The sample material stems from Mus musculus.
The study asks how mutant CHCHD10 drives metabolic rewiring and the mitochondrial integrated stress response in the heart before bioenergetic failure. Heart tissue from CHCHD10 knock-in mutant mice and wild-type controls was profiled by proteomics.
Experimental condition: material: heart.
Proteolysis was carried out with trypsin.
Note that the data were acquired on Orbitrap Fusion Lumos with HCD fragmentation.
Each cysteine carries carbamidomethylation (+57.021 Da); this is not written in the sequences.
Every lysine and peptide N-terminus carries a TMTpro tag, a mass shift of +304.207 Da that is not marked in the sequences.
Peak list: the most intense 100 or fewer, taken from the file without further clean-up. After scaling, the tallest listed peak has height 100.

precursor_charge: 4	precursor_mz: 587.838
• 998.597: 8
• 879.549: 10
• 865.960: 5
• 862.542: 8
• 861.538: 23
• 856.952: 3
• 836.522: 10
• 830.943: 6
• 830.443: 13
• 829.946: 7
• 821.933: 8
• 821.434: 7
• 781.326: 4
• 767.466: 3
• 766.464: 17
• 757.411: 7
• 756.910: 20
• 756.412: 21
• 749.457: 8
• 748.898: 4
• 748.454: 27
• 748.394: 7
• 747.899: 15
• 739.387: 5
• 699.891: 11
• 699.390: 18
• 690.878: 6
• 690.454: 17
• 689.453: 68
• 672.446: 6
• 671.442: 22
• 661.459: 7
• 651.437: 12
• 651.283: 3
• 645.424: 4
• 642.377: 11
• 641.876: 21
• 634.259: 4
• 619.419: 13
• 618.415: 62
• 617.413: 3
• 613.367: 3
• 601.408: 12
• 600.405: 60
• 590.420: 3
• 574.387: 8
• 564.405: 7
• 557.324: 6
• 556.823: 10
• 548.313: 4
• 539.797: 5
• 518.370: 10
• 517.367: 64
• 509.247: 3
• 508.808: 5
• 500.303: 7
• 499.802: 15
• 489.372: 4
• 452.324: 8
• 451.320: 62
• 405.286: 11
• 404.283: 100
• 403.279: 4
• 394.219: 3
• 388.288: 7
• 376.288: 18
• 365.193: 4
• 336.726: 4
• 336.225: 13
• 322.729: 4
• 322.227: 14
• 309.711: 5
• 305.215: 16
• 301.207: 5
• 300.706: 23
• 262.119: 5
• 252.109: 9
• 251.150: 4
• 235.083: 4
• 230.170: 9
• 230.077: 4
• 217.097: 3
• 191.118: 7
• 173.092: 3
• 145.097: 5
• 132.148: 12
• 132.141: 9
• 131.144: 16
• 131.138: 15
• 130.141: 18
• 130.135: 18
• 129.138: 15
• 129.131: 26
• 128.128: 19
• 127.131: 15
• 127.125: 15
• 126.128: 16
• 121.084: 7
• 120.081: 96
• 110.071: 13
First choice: VITAFN[Ammonia-loss]DGLNHLDSLK 40%; something unlisted 60%
Precursor neutral mass: 2347.323 Da
Peak assignments: 404.283 -> b1, 120.081 -> imm F, 689.453 -> b4, 517.367 -> b2, 451.320 -> y1, 618.415 -> b3, 600.405 -> b3-H2O, 748.454 -> y4-H2O, 129.131 -> tag reporter, 861.538 -> y5-H2O, 671.442 -> b4-H2O, 641.876 -> y9-H2O 2+, 128.128 -> tag reporter, 376.288 -> a1, 130.135 -> tag reporter, 130.141 -> tag reporter, 699.390 -> y10-H2O 2+, 766.464 -> y4, 690.454 -> b4 isotope, 131.144 -> tag reporter, 126.128 -> tag reporter, 305.215 -> cleaved tag, 499.802 -> y6-H2O 2+, 129.138 -> tag reporter, 127.131 -> tag reporter, 747.899 -> y11-H2O 2+, 131.138 -> tag reporter, 127.125 -> tag reporter, 110.071 -> imm H, 619.419 -> b3 isotope, 830.443 -> y12 2+, 601.408 -> b3-H2O isotope, 651.437 -> y3, 132.148 -> tag reporter, 642.377 -> y9-H2O 2+ isotope, 699.891 -> y10-H2O 2+ isotope, 405.286 -> b1 isotope, 879.549 -> y5, 518.370 -> b2 isotope, 556.823 -> y7-H2O 2+, 836.522 -> b5, 132.141 -> tag reporter, 252.109 -> int NH, 749.457 -> y4-H2O isotope, 452.324 -> y1 isotope, 821.933 -> y12-H2O 2+ isotope, 998.597 -> y6-H2O, 862.542 -> y5-H2O isotope, 821.434 -> y12-H2O 2+, 564.405 -> y2, 500.303 -> y6-H2O 2+ isotope, 748.394 -> y11-H2O 2+ isotope, 121.084 -> imm F isotope, 661.459 -> a4, 830.943 -> y12 2+ isotope, 557.324 -> y7-H2O 2+ isotope, 672.446 -> b4-H2O isotope, 145.097 -> int TA-CO, 508.808 -> y6 2+, 865.960 -> y13 2+, 365.193 -> int LNH, 748.898 -> y11-H2O 2+ 2nd isotope, 489.372 -> a2, 251.150 -> int HL, 767.466 -> y4 isotope, 613.367 -> y8-H2O 2+, 856.952 -> y13-H2O 2+, 590.420 -> a3, 173.092 -> int TA